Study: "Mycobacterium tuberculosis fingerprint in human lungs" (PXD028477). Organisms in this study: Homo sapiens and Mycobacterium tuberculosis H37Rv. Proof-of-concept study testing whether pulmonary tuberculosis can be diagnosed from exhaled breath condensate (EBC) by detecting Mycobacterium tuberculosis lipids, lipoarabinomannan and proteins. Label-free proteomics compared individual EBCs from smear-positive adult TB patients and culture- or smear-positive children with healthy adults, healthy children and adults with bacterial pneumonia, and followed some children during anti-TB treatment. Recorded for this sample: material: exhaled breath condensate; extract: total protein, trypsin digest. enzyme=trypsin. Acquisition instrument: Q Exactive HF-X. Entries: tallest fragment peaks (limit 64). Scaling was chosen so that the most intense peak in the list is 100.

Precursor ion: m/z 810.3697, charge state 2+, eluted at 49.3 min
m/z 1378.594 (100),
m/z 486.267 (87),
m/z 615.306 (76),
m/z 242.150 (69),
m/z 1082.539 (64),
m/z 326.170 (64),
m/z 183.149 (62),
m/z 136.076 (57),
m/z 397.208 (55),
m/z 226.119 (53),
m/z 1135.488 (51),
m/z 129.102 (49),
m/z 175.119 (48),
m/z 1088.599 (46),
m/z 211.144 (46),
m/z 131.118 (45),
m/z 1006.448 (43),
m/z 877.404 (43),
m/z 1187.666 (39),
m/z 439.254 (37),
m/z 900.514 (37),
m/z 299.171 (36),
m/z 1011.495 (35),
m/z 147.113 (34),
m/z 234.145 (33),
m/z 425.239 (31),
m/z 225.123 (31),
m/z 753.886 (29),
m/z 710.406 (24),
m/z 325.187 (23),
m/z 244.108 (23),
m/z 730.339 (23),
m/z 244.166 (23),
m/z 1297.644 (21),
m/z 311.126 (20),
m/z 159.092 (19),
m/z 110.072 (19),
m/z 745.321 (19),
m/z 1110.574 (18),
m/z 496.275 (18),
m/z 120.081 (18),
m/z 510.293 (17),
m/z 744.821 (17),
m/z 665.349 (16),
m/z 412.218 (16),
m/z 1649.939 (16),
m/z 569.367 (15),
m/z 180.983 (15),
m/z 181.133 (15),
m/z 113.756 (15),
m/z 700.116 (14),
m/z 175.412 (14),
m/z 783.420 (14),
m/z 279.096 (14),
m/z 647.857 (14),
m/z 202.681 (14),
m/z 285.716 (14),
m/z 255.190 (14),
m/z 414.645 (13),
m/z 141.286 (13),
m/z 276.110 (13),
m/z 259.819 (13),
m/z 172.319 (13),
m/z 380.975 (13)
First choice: IQGWEEFDEPVDR (secure)
Modifications: none
Monoisotopic mass: 1618.7264 Da
Precursor mass error: -0.9 ppm
Matched intensity: 37%
Protein's organism: Mycobacterium tuberculosis
Peak annotations: 1378.594 (y11); 486.267 (y4); 615.306 (y5); 242.150 (b2); 326.170 (int(EPV)); 1135.488 (y9); 175.119 (y1); 1006.448 (y8); 877.404 (y7); 299.171 (b3); 225.123 (b2-NH3); 730.339 (y6); 159.092 (immonium W); 745.321 (y12-NH3 2+); 120.081 (immonium F); 744.821 (y12-H2O 2+)
Looks chimeric with: IPLDVAEGDTVIYSK (2+), giving 147.113 (y1); 211.144 (b2); 234.145 (y2); 397.208 (y3); 439.254 (b4); 510.293 (y4); 710.406 (y6); 1011.495 (b10); 1082.539 (y10); 1110.574 (b11)